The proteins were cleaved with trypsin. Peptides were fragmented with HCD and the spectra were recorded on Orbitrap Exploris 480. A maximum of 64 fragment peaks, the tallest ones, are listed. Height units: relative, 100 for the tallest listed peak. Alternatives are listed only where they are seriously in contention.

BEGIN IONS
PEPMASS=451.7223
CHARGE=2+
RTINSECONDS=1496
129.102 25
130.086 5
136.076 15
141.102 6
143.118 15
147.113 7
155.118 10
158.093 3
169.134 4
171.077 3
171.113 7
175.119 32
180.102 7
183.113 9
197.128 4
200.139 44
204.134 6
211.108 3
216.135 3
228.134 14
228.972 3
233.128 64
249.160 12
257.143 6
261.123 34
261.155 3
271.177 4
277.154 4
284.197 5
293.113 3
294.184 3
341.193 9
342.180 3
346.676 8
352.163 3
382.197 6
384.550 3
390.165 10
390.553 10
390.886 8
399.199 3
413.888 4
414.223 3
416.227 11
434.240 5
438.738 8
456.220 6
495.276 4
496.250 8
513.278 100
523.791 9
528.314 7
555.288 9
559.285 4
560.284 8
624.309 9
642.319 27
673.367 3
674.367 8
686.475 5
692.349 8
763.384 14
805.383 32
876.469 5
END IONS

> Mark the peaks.
y5+ 513.278
a2+ 233.128
b2+ 261.123
y1+ 175.119
y7+ 805.383
y6+ 642.319
immonium Y 136.076
y4+ 416.227
b3+ 390.165
y3-H2O+ 341.193
y6-H2O+ 624.309
y5-NH3+ 496.250
y5++ 257.143
y1-NH3+ 158.093
internal YE 293.113
y3-NH3+ 342.180
y4-NH3+ 399.199

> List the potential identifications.
1) PYEPGPSR (confidence 99%)